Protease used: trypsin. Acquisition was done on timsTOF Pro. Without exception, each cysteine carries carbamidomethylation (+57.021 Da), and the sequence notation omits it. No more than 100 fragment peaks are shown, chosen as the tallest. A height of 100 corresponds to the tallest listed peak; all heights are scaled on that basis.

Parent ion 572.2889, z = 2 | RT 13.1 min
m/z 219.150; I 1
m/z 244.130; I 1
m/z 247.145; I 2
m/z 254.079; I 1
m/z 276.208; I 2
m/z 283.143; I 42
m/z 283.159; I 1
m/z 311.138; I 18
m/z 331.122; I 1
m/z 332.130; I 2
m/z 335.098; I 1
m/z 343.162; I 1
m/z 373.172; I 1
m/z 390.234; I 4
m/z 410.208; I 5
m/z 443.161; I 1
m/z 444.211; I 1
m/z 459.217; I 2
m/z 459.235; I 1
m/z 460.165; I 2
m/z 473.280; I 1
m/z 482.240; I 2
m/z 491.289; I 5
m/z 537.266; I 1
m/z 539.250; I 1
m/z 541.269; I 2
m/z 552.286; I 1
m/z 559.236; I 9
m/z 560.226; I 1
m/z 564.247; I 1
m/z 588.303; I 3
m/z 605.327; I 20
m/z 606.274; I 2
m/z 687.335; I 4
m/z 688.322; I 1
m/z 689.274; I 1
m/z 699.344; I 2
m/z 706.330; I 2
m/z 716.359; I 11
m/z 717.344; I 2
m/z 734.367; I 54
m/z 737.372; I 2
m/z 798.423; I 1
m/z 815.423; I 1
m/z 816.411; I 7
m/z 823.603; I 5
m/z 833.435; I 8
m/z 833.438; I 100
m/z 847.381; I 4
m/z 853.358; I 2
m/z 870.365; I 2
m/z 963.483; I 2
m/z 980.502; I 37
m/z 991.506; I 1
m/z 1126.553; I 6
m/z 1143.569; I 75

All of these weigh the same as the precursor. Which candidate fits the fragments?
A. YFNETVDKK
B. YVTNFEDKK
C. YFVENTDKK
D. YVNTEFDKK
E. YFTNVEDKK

C
Matching the b and y ions to the spectrum gives 4 for A, 2 for B, 8 for C, 2 for D and 4 for E.

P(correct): 0.99
Annotation: 219.150 -> internal FV-CO; 244.130 -> internal DK; 247.145 -> internal FV; 283.143 -> a2; 311.138 -> b2; 331.122 -> internal NTD; 343.162 -> internal VEN; 390.234 -> y3; 410.208 -> b3; 444.211 -> internal VENT; 459.217 -> internal NTDK; 460.165 -> internal ENTD; 482.240 -> y8-NH3++; 539.250 -> b4; 588.303 -> y5-NH3; 605.327 -> y5; 716.359 -> y6-H2O; 717.344 -> y6-NH3; 734.367 -> y6; 815.423 -> y7-H2O; 816.411 -> y7-NH3; 833.435 -> y7; 963.483 -> y8-NH3; 980.502 -> y8; 1143.569 -> precursor